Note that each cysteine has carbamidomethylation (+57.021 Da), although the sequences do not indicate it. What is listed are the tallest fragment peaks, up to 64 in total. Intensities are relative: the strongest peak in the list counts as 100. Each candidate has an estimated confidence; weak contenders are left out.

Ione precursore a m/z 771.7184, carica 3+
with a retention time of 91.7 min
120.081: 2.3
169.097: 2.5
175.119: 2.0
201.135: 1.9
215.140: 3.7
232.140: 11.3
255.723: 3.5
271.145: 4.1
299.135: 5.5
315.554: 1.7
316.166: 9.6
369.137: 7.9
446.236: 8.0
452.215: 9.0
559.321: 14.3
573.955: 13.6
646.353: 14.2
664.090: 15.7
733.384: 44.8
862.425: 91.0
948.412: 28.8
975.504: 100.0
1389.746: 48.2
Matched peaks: y9 (975.504), y8 (862.425), y13 (1389.746), y7 (733.384), y5 (559.321), y6 (646.353), y2 (232.140), int(PAF) (316.166), y4 (446.236), a2 (299.135), int(PA) (169.097), immonium F (120.081), y1 (175.119)
Best match: YYQPGESVPAFVLESSLVDGR
How sure: 0.90
Modified residues: none
Formula: C105H157N25O34
Error: +0.4 ppm
Observed mass: 2312.133 Da
Order taken from the database: Y1-V8, P9-V12, V18-D19

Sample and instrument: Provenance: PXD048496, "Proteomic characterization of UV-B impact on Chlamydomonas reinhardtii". Species sampled: Chlamydomonas reinhardtii. Recorded for this sample: material: cells, membrane-enriched pellet; treatment: UV-B; time: 16 h; medium: High Salt Medium. Enzymatic digestion was performed using trypsin. The mass spectrometer was Q Exactive HF.